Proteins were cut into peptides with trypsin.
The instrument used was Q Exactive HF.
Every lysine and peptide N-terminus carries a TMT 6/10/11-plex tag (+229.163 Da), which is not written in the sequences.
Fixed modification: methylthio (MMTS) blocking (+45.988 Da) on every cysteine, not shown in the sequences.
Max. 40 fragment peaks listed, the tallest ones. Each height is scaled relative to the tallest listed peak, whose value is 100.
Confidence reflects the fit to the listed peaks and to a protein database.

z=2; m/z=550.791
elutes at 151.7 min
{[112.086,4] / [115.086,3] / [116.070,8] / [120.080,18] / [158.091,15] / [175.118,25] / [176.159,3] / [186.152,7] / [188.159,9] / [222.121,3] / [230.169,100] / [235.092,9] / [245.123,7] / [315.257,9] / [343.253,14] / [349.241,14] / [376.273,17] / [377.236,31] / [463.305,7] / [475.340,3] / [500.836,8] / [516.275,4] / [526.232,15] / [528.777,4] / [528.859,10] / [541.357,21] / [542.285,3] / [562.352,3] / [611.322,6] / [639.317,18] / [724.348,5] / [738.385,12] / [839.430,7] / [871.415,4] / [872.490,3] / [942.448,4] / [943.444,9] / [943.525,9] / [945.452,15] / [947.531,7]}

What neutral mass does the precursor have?
Mass (neutral) 1099.567 Da, computed as (m/z − 1.00728) × 2.

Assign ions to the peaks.
- 230.169: cleaved tag
- 377.236: b1
- 175.118: y1
- 120.080: F immonium
- 639.317: b3
- 526.232: b2
- 158.091: y1-NH3
- 349.241: a1
- 738.385: b4
- 839.430: b5
- 245.123: y2-NH3
- 611.322: a3
- 724.348: y6
- 112.086: R-NH3 immonium
- 542.285: precursor-NH3 2+

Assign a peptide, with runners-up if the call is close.
FCLVTSR (almost certain, 98%)

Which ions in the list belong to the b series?
b1, b2, b3, b4 and b5.